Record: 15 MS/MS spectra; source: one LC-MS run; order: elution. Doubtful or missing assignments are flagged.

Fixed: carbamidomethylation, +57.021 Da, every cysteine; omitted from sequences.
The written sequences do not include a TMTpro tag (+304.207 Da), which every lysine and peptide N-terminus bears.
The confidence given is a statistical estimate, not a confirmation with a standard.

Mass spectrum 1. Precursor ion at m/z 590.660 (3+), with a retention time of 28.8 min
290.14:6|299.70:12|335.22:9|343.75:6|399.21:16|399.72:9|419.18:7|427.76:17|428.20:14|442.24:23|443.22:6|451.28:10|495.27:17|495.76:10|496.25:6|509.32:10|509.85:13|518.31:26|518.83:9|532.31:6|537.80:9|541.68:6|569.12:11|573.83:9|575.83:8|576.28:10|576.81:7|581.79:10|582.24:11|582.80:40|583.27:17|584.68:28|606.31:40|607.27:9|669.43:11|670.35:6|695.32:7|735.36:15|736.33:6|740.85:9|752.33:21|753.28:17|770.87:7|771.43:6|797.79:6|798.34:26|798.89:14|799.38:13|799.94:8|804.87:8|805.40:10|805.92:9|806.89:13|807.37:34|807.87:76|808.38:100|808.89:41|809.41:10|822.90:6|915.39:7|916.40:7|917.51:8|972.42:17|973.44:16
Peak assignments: 518.31 = y6^2; 582.80 = y7^2 +E; 606.31 = b2 +WD; 735.36 = b3 +E; 798.34 = b8^2; 917.51 = y5-NH3; 915.39 = b5-H2O; 584.68 = p-H2O^3; 607.27 = b2 iso1; 736.33 = b3 iso1
Call: WDETPKTER - strong

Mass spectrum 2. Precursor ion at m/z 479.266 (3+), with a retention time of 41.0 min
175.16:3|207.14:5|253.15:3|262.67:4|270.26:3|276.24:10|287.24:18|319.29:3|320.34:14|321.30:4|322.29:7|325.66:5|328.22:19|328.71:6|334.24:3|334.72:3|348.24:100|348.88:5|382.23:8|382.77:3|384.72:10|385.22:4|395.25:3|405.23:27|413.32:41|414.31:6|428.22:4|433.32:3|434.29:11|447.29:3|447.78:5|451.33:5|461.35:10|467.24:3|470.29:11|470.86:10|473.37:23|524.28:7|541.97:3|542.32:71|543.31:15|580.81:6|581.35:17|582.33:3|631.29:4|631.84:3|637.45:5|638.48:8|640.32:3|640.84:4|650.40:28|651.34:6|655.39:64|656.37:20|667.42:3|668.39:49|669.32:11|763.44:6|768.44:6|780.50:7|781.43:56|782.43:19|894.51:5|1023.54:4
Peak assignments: 175.16 = y1 +R; 276.24 = y2 +T; 413.32 = y3 +H; 207.14 = y3^2; 542.32 = y4 +E; 655.39 = y5 +I; 328.22 = y5^2; 768.44 = y6 +I; 384.72 = y6^2; 428.22 = y7^2 +S; 434.29 = b1 +E; 581.35 = b2 +F; 668.39 = b3 +S; 781.43 = b4 +I; 894.51 = b5 +I; 447.78 = b5^2; 1023.54 = b6 +E; 580.81 = b7^2 +H; 631.29 = b8^2 +T; 395.25 = y3-H2O; 524.28 = y4-H2O; 650.40 = b3-H2O; 763.44 = b4-H2O; 382.23 = b4-H2O^2; 640.32 = a3; 473.37 = p-H2O^3; 414.31 = y3 iso1; 543.31 = y4 iso1; 582.33 = b2 iso1; 651.34 = b3-H2O iso1; 656.37 = y5 iso1; 669.32 = b3 iso1; 782.43 = b4 iso1
Call: EFSIIEHTR - very strong

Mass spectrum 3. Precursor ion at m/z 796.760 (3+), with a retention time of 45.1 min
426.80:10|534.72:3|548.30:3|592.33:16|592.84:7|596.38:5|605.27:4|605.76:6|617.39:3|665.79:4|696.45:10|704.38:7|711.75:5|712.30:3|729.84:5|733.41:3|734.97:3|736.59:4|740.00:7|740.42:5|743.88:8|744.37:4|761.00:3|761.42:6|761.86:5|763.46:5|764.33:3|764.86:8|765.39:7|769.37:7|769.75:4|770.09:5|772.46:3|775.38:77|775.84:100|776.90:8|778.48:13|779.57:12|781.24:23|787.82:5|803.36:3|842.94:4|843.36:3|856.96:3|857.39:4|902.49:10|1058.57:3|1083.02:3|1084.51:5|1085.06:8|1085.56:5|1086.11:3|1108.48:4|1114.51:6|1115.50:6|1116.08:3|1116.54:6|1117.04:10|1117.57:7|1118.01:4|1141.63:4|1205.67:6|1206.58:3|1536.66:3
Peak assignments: 617.39 = y6; 704.38 = y7 +S; 803.36 = y8 +V; 902.49 = y9 +V; 1058.57 = y11 +GV; 1205.67 = y12 +M(ox); 1536.66 = y15 +SED; 426.80 = b2^2 +KD; 592.33 = b5^2 +SED; 743.88 = b8^2 +M(ox)GV; 842.94 = b10^2 +VV; 1206.58 = y12 iso1
Call: KDSEDM(ox)GVVVSLGTGNR - strong

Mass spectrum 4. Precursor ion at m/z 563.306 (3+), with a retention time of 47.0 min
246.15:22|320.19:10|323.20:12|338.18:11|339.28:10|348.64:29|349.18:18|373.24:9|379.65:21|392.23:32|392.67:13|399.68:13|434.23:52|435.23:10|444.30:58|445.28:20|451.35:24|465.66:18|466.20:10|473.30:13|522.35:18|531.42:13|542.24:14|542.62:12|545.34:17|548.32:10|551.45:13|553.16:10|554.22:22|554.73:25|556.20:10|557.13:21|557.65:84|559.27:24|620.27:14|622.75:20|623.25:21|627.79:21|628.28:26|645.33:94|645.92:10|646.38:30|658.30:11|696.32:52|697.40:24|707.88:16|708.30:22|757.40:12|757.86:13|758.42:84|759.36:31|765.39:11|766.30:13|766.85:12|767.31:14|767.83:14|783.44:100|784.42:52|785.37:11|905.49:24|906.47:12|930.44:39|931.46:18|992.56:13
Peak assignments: 373.24 = y3 +VVR; 444.30 = y4 +A; 559.27 = y5 +D; 696.32 = y6 +H; 783.44 = y7 +S; 392.23 = y7^2; 930.44 = y8 +F; 465.66 = y8^2; 522.35 = y9^2 +L; 627.79 = y11^2 +PN; 434.23 = b1 +E; 645.33 = b3 +PN; 758.42 = b4 +L; 905.49 = b5 +F; 992.56 = b6 +S; 623.25 = b8^2 +HD; 658.30 = b9^2 +A; 708.30 = b10^2 +V; 757.86 = b11^2 +V; 542.24 = y5-NH3; 348.64 = y6^2 or y9^3; 557.65 = p-H2O^3; 435.23 = b1 iso1; 445.28 = y4 iso1; 697.40 = y6 iso1; 759.36 = b4 iso1; 784.42 = y7 iso1; 906.47 = b5 iso1; 931.46 = y8 iso1
Call: EPNLFSHDAVVR - very strong

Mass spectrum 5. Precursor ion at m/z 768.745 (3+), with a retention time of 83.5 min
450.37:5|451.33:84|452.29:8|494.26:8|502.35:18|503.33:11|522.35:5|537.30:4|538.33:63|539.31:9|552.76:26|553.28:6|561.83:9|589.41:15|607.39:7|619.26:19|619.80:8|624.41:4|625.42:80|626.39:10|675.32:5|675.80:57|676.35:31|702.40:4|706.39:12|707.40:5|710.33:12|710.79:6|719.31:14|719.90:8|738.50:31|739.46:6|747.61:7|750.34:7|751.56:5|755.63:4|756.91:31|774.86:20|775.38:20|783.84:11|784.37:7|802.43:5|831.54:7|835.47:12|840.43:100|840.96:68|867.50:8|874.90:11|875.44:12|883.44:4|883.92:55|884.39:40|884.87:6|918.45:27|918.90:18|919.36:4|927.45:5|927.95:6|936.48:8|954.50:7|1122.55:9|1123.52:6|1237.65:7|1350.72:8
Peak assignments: 451.33 = y1 +K; 538.33 = y2 +S; 625.42 = y3 +S; 738.50 = y4 +I; 867.50 = y5 +E; 954.50 = y6 +S; 706.39 = b4; 835.47 = b5 +E; 936.48 = b6 +T; 1122.55 = b8 +SV; 561.83 = b8^2; 1237.65 = b9 +D; 619.26 = b9^2; 1350.72 = b10 +L; 675.80 = b10^2; 719.31 = b11^2 +S; 783.84 = b12^2 +E; 840.43 = b13^2 +I; 883.92 = b14^2 +S; 927.45 = b15^2 +S; 589.41 = b3-H2O; 552.76 = b8-H2O^2; 710.33 = b11-H2O^2; 774.86 = b12-H2O^2; 831.54 = b13-H2O^2; 874.90 = b14-H2O^2; 918.45 = b6-H2O or b15-H2O^2; 452.29 = y1 iso1; 539.31 = y2 iso1; 626.39 = y3 iso1; 707.40 = b4 iso1; 739.46 = y4 iso1; 1123.52 = b8 iso1
Call: ACAVETSVDLSEISSK - very strong

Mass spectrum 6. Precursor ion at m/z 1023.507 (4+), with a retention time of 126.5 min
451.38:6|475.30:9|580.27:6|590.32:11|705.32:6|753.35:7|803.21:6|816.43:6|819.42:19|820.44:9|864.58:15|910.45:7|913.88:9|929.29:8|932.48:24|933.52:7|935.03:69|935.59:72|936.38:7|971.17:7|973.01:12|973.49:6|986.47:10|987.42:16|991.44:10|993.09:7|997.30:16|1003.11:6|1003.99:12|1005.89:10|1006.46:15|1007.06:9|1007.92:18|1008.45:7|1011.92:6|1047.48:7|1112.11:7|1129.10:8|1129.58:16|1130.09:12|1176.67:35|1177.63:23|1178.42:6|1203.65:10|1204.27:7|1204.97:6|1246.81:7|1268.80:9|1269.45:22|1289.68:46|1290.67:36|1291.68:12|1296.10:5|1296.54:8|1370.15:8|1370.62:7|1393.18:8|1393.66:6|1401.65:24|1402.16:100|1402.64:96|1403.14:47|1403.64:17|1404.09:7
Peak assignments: 816.43 = y7; 986.47 = y9 +GI; 1402.16 = y25^2; 935.03 = y25^3; 475.30 = b2 +GI; 590.32 = b3 +D; 705.32 = b4 +D; 819.42 = b5 +N; 932.48 = b6 +L; 1047.48 = b7 +D; 1176.67 = b8 +E; 1289.68 = b9 +I; 1268.80 = b32^3; 1129.58 = y20^2 or y30^3; 820.44 = b5 iso1; 933.52 = b6 iso1; 1177.63 = b8 iso1; 1290.67 = b9 iso1
Call: GIDDNLDEIPDGEM(ox)PQVDHLVFVVHGIGPVCDLR - strong

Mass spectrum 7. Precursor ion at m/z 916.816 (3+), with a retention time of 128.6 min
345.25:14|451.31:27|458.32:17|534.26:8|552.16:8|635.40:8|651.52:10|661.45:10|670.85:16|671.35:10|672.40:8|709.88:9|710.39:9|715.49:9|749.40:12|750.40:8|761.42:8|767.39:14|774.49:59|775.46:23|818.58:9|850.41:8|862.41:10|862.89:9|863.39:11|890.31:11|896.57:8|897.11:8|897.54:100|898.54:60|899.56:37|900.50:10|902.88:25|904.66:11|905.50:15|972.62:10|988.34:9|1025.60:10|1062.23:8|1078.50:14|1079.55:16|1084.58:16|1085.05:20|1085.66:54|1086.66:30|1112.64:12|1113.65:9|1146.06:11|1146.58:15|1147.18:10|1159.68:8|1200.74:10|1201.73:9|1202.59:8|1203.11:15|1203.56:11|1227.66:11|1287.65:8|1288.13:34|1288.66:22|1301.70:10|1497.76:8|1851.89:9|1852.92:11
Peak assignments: 345.25 = y3 +GIR; 458.32 = y4 +L; 672.40 = y6 +DV; 897.54 = y8 +PQ; 1025.60 = y9 +Q; 1112.64 = y10 +S; 1227.66 = y11 +D; 988.34 = y18^2; 661.45 = b4; 774.49 = b5 +L; 972.62 = b7 +PT; 1085.66 = b8 +I; 1200.74 = b9 +D; 1301.70 = b10 +T; 651.52 = b10^2; 761.42 = b12^2 +GY; 862.41 = b14^2 +DS; 1851.89 = b15 +Q; 1146.06 = b19^2; 1203.11 = b20^2 +L; 1288.13 = b22^2 +GI; 715.49 = y13-H2O^2; 670.85 = b11-H2O^2; 775.46 = b5 iso1; 898.54 = y8 iso1; 1086.66 = b8 iso1; 1113.65 = y10 iso1; 1201.73 = b9 iso1; 1852.92 = b15 iso1
Call: AGLDLPTIDTGYDSQPQDVLGIR - very strong

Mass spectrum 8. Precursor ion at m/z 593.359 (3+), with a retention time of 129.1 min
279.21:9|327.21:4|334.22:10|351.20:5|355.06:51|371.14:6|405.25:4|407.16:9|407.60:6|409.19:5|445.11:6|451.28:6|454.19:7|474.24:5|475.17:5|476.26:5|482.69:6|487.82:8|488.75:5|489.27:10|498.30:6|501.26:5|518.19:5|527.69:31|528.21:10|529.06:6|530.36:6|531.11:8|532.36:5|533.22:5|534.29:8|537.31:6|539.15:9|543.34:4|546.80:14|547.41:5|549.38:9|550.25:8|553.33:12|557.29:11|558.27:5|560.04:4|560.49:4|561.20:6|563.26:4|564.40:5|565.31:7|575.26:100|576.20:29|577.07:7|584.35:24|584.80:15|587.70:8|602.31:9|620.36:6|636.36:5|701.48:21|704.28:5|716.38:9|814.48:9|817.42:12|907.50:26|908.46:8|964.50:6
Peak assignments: 553.33 = y4; 716.38 = y5 +Y; 817.42 = y6 +T; 409.19 = y6^2; 964.50 = y7 +F; 482.69 = y7^2; 539.15 = y8^2 +L; 489.27 = b2 +LA; 602.31 = b3 +L; 701.48 = b4 +V; 814.48 = b5 +L; 584.35 = b3-H2O; 587.70 = p-H2O^3
Call: LALVLFTYHLQR - very strong

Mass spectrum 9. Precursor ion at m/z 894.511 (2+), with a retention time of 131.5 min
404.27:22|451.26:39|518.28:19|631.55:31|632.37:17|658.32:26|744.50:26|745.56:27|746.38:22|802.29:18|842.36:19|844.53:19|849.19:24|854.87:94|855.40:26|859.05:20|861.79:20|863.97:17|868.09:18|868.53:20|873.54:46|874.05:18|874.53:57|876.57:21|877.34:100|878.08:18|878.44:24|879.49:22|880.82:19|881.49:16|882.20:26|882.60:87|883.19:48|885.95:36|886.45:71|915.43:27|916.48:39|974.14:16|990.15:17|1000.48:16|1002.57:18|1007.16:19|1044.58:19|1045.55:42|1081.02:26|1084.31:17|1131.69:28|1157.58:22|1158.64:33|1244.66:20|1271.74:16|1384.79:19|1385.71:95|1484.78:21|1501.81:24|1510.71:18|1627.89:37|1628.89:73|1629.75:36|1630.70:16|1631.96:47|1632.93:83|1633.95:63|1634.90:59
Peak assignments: 658.32 = y5; 915.43 = y7 +QE; 1044.58 = y8 +E; 1157.58 = y9 +L; 1384.79 = y11 +NL; 404.27 = b1 +V; 518.28 = b2 +N; 631.55 = b3 +L; 744.50 = b4 +L; 873.54 = b5 +E; 855.40 = b5-H2O; 885.95 = p-H2O^2; 886.45 = p-NH3^2; 632.37 = b3 iso1
Call: VNLLEQELQELR - strong

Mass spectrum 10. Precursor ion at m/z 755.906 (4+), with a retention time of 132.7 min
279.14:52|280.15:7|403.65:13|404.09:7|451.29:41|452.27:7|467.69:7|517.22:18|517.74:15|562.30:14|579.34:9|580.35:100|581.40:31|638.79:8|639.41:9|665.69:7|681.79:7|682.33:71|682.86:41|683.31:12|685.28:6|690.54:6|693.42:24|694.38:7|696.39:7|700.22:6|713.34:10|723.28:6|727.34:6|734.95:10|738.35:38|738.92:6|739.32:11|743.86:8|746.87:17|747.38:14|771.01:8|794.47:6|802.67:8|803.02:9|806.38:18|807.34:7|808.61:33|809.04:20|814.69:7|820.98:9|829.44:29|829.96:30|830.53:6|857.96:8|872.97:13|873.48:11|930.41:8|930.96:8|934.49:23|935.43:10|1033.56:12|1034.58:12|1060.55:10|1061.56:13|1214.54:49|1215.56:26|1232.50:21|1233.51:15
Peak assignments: 451.29 = y1 +K; 580.35 = y2 +E; 693.42 = y3 +L; 794.47 = y4 +T; 829.96 = y12^2; 872.97 = y13^2 +S; 930.41 = y14^2 +D; 562.30 = b2 +EQ; 806.38 = b4 +MI; 934.49 = b5 +Q; 467.69 = b5^2; 1033.56 = b6 +V; 638.79 = b8^2 +QD; 682.33 = b9^2 +S; 452.27 = y1 iso1; 581.40 = y2 iso1; 694.38 = y3 iso1; 807.34 = b4 iso1; 935.43 = b5 iso1
Call: EQMIQVQDSPEPDQLLATLEK - very strong

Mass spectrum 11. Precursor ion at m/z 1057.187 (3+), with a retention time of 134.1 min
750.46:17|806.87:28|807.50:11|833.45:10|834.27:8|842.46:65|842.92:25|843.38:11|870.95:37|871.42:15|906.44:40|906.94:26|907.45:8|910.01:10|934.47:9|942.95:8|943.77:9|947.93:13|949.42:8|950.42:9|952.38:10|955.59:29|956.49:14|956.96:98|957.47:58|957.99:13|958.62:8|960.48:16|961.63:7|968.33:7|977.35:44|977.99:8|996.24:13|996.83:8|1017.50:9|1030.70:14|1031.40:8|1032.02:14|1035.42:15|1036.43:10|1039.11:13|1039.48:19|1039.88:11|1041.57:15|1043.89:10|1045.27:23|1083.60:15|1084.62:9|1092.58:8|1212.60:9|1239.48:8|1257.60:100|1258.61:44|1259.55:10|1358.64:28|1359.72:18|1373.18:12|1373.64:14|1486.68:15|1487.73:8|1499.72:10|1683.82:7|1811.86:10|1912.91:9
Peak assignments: 960.48 = y11; 1031.40 = y12 +A; 1257.60 = y14 +PE; 1358.64 = y15 +T; 1486.68 = y17 +GA; 842.46 = b4; 955.59 = b5 +L; 1083.60 = b6 +Q; 1212.60 = b7 +E; 1499.72 = b10 +DGD; 1683.82 = b12 +LA; 870.95 = b13^2 +G; 1811.86 = b14 +A; 906.44 = b14^2; 1912.91 = b15 +T; 956.96 = b15^2; 1373.18 = b25-H2O^2; 956.49 = b5 iso1; 961.63 = y11 iso1; 1084.62 = b6 iso1; 1258.61 = y14 iso1; 1359.72 = y15 iso1; 1487.73 = y17 iso1
Call: YNFLLQEDGDLAGATPEAPAAAATATTGE - strong

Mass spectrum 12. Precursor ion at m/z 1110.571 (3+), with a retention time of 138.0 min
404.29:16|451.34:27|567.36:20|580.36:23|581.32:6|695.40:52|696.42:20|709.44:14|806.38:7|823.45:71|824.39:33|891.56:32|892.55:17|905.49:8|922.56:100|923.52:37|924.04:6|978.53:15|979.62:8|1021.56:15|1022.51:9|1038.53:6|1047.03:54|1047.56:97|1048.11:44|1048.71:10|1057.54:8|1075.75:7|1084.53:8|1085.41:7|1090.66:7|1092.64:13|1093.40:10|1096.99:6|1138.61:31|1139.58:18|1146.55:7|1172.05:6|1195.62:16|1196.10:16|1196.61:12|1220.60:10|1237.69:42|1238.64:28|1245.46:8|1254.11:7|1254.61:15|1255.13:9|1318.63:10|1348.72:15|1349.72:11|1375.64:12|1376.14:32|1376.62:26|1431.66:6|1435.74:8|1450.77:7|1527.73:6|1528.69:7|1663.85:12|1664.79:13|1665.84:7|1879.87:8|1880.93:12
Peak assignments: 451.34 = y1 +K; 580.36 = y2 +E; 709.44 = y3 +E; 823.45 = y4 +N; 922.56 = y5 +V; 1021.56 = y6 +V; 1237.69 = y8 +ES; 1450.77 = y10 +NV; 1096.99 = y17^2; 404.29 = b1 +V; 567.36 = b2 +Y; 695.40 = b3 +Q; 891.56 = b5 +PV; 978.53 = b6 +S; 1138.61 = b7 +C; 1348.72 = b9 +PL; 1435.74 = b10 +S; 1663.85 = b12 +DL; 1879.87 = b14 +SE; 1047.03 = b16^2 +NV; 1254.61 = b20^2; 1376.14 = b22^2 +NE; 806.38 = y4-NH3; 905.49 = y5-NH3; 1090.66 = y7-H2O; 1195.62 = b19-H2O^2; 1318.63 = y21^2 or y9-H2O; 581.32 = y2 iso1; 696.42 = b3 iso1; 824.39 = y4 iso1; 892.55 = b5 iso1; 923.52 = y5 iso1; 979.62 = b6 iso1; 1022.51 = y6 iso1; 1139.58 = b7 iso1; 1238.64 = y8 iso1; 1349.72 = b9 iso1; 1664.79 = b12 iso1; 1880.93 = b14 iso1
Call: VYQPVSCPLSDLSENVESVVNEEK - very strong

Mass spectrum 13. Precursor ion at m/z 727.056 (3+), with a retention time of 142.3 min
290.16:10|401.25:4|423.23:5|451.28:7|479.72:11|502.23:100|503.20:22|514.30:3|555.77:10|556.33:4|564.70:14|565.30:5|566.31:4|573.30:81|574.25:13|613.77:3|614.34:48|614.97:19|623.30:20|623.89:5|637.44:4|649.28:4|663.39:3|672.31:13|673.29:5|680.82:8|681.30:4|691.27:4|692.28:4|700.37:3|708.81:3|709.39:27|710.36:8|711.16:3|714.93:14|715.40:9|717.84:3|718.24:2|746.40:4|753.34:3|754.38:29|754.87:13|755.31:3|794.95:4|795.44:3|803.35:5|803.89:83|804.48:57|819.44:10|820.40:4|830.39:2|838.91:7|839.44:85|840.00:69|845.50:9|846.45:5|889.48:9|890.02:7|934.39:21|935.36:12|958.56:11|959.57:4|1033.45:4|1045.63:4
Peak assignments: 290.16 = y2 +DR; 502.23 = y4 +PD; 573.30 = y5 +A; 672.31 = y6 +V; 819.44 = y7 +F; 934.39 = y8 +D; 1033.45 = y9 +V; 838.91 = y15^2; 746.40 = b4; 845.50 = b5 +V; 958.56 = b6 +L; 1045.63 = b7 +S; 623.30 = b9^2 +TV; 680.82 = b10^2 +D; 754.38 = b11^2 +F; 803.89 = b12^2 +V; 614.34 = b9-H2O^2; 794.95 = b12-H2O^2; 503.20 = y4 iso1; 574.25 = y5 iso1; 673.29 = y6 iso1; 820.40 = y7 iso1; 846.45 = b5 iso1; 935.36 = y8 iso1; 959.57 = b6 iso1
Call: VVNEVLSTVDFVAPDDR - very strong

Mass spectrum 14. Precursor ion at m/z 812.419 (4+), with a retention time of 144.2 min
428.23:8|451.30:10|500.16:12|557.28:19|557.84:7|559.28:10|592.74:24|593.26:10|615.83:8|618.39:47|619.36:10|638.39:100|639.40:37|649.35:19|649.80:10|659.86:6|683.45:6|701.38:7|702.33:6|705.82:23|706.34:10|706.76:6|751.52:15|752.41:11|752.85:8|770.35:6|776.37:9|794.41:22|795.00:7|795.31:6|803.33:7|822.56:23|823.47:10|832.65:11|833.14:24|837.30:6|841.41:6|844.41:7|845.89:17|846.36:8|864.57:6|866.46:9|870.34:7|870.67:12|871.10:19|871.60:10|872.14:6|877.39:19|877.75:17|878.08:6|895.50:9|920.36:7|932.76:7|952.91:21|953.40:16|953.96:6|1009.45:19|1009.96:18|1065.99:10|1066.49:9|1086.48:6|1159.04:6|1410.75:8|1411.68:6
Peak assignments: 428.23 = y4; 638.39 = y6 +PL; 751.52 = y7 +I; 822.56 = y8 +A; 1410.75 = b10; 639.40 = y6 iso1; 823.47 = y8 iso1; 1411.68 = b10 iso1
Call: M(ox)TEFGNLALIDQDAGQEDGVAIPLPGVR - weak

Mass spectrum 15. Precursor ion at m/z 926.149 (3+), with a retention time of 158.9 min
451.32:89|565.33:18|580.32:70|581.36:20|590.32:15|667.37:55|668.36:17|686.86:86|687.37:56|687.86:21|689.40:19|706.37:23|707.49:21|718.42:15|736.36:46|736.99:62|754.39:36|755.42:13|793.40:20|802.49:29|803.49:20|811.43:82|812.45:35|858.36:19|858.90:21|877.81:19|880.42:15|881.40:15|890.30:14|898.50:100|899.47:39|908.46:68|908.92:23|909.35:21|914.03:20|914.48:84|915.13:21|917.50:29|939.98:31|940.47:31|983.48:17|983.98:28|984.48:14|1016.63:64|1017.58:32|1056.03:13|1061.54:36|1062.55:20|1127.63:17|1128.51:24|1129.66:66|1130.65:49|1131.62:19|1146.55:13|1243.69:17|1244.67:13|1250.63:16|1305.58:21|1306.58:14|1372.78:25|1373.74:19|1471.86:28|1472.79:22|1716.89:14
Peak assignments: 451.32 = y1 +K; 580.32 = y2 +E; 667.37 = y3 +S; 754.39 = y4 +S; 811.43 = y5 +G; 898.50 = y6 +S; 1061.54 = y7 +Y; 1305.58 = y9 +DE; 590.32 = b3 +VAD; 689.40 = b4 +V; 802.49 = b5 +L; 917.50 = b6 +D; 1016.63 = b7 +V; 1129.66 = b8 +L; 565.33 = b8^2; 1243.69 = b9 +N; 1372.78 = b10 +E; 686.86 = b10^2; 1471.86 = b11 +V; 736.36 = b11^2; 858.90 = b13^2 +DE; 940.47 = b14^2 +Y; 983.98 = b15^2 +S; 793.40 = y5-H2O; 880.42 = y6-H2O; 881.40 = y6-NH3 or y13^2; 581.36 = y2 iso1; 668.36 = y3 iso1; 755.42 = y4 iso1; 812.45 = y5 iso1; 899.47 = y6 iso1; 1017.58 = b7 iso1; 1062.55 = y7 iso1; 1130.65 = b8 iso1; 1244.67 = b9 iso1; 1306.58 = y9 iso1; 1373.74 = b10 iso1; 1472.79 = b11 iso1
Call: VADVLDVLNEVDEYSGSSEK - very strong

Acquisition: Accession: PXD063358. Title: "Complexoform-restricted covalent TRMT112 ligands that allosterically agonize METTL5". Taxon: Homo sapiens. Sample conditions: strain: Ramos; material: cells; extract: streptavidin enrichment of probe-labelled proteins (protein-directed ABPP); method: TMT multiplex, MS3, Orbitrap; multiplexed conditions: DMSO or competitors FWG-1A, FWG-1B, FWG-2A, FWG-2B (50 µM, 3 h) followed by alkyne probes FWG-3A, FWG-3B, FWG-4A, FWG-4B (10 µM, 1 h); fraction: 06. Digestion: trypsin. Fragmentation by CID. Low-resolution MS/MS; allow 0.5 m/z on fragment masses.